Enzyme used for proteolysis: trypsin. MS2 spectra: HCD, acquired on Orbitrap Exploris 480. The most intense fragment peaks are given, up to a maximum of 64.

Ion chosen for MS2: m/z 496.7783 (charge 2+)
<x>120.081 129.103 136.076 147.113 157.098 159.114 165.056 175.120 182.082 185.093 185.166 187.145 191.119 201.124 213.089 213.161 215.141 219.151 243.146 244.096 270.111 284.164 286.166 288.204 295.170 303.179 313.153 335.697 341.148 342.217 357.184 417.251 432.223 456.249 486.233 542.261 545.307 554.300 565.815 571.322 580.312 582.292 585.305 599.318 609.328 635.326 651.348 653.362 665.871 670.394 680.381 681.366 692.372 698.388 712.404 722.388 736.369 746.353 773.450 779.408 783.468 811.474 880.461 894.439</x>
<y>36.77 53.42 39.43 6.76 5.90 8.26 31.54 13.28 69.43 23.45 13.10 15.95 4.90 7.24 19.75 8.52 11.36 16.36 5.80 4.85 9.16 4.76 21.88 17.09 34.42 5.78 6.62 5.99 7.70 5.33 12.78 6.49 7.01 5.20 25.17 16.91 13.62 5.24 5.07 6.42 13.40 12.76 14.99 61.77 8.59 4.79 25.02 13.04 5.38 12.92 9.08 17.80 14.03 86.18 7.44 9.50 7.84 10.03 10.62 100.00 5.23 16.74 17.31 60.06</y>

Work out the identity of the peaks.
y1 +Y 182.082, y2 +L 295.170, b3 +GGK 243.146, b5 +NE 486.233, b6 +I 599.318, b7 +V 698.388, b8 +L 811.474, b6-NH3 582.292, b7-H2O 680.381, b7-NH3 681.366, a6 571.322, a7 670.394, internal NEIV 456.249, Imm-Y 136.076

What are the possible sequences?
GGKNEIVLY, probability 99%

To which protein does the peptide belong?
Rhodanese-related sulfurtransferase (SAMN02745219_00175, A0A1M6AJZ1, Desulfofundulus thermosubterraneus), residues 185 to 193.

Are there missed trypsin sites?
Total missed: 1 (after K3).

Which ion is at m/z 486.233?
The ion b5 accounts for m/z 486.233: the first 5 residues (GGKNE), charge 1+.